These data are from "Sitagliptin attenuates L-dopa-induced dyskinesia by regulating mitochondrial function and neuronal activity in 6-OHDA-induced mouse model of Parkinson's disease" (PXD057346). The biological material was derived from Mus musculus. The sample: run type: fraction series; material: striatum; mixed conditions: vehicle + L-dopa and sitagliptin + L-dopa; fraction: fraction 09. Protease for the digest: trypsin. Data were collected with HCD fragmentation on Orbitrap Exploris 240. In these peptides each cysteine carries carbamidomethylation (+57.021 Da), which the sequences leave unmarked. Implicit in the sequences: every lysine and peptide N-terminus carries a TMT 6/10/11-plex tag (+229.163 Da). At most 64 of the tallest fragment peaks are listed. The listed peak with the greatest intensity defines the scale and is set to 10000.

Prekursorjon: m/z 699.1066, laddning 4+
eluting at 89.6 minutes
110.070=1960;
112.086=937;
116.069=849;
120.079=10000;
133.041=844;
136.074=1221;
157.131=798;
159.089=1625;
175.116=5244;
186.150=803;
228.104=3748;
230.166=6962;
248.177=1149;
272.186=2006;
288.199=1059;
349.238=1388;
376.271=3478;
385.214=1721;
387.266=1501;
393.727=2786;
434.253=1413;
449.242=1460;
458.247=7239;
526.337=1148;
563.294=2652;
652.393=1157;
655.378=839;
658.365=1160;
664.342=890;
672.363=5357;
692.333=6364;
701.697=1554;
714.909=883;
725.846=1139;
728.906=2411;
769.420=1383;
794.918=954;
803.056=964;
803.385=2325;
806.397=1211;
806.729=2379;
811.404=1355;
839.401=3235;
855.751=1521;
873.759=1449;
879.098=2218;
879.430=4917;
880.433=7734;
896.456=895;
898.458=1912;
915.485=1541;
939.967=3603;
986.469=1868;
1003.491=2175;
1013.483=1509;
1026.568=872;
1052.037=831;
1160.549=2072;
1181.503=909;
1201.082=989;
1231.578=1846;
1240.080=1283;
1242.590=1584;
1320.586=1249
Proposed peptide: FGEEFFKICFDENERVLR [confident, 99%]
Modifications: only the fixed ones | Calculated monoisotopic mass: 2792.4362 Da | Matched intensity: 65% | Bonds covered: 14 of 17 | Species: Mus musculus | Observed mass: 2792.397 Da | Order taken from the database: C9-D11, N13-E14
Explained peaks:
- y_1, 175.116
- y_2, 288.199
- y_3, 387.266
- y_4²⁺, 272.186
- y_6²⁺, 393.727
- y_7, 915.485
- y_7²⁺, 458.247
- y_11²⁺, 725.846
- y_17³⁺, 806.397
- b_2, 434.253
- b_3, 563.294
- b_4, 692.333
- b_5, 839.401
- b_6, 986.469
- b_7²⁺, 672.363
- b_8²⁺, 728.906
- b_11²⁺, 939.967
- b_15³⁺, 803.056
- y_4-NH3, 526.337
- y_5-NH3, 655.378
- y_6-NH3, 769.420
- y_6-NH3²⁺, 385.214
- y_7-NH3, 898.458
- y_7-H2O²⁺, 449.242
- y_8-NH3, 1013.483
- y_9-NH3, 1160.549
- y_10-NH3, 1320.586
- a_1, 349.238
- a_4, 664.342
- a_5, 811.404
- internal-FFK, 652.393
- imm R-NH3, 112.086
- imm F, 120.079
- imm C(cam), 133.041
- tag ion, 230.166
- b_15³⁺+i, 803.385
- y_17³⁺+i, 806.729